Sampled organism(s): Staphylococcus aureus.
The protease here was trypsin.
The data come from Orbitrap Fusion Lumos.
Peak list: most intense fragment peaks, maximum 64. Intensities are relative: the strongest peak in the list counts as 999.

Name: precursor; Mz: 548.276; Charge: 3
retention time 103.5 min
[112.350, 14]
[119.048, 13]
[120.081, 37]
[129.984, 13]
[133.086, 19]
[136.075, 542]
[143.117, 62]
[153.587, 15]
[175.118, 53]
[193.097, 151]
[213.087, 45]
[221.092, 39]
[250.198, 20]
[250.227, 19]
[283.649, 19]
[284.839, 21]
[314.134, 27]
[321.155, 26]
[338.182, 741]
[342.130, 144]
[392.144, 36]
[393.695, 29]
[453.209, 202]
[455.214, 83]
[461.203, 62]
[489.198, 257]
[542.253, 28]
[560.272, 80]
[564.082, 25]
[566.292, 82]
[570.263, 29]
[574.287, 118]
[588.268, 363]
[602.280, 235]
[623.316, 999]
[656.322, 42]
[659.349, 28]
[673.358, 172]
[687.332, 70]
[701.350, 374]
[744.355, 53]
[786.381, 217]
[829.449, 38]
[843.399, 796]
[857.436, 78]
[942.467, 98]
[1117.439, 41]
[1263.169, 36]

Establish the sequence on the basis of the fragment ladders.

Taking the precursor at m/z 548.276 with its charge of 3+, we get a neutral mass of 1641.806 Da.

y series | from C-terminus | start H2O + H+ (19.018):
y1 175.118: +156.100 = R
y2 338.182: +163.064 = Y
y3 453.209: +115.027 = D
y4 566.292: +113.083 = L/I
y5 623.316: +57.024 = G
y6 786.381: +163.065 = Y
y7 843.399: +57.018 = G
y8 942.467: +99.068 = V
MH+ - last y ion: 700.35 = residues not identified by this step

b series, reading in from the N-terminus, initial value a proton (1.007):
b(n) 455.214: +454.207 = residues not identified by this step
b(n) 602.280: +147.066 = F
b(n) 701.350: +99.070 = V
b(n) 857.436: +156.086 = possibly R, or G + V (order not shown)

Combined: (454.207 Da)FVVGYGLDYR. These steps give only the mass of each gap. I and L are not distinguished.

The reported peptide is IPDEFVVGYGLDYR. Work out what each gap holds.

IPDE weighs 454.206, for the gap of 454.207.
Total: 1641.804 Da calculated, 1641.806 Da from the precursor.

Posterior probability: 99%
Annotated peaks: 623.316 is y5, 843.399 is y7, 338.182 is y2, 136.075 is immonium Y, 701.350 is b6, 588.268 is internal-PDEFV, 489.198 is internal-PDEF, 602.280 is b5, 786.381 is y6, 453.209 is y3, 673.358 is a6, 193.097 is internal-GY-CO, 342.130 is internal-PDE, 574.287 is a5, 942.467 is y8, 455.214 is b4, 566.292 is y4, 857.436 is b8, 687.332 is internal-PDEFVV, 175.118 is y1, 213.087 is internal-PD, 221.092 is internal-GY, 829.449 is a8, 120.081 is immonium F, 392.144 is internal-DEF, 393.695 is y6++, 321.155 is y2-NH3, 283.649 is y4++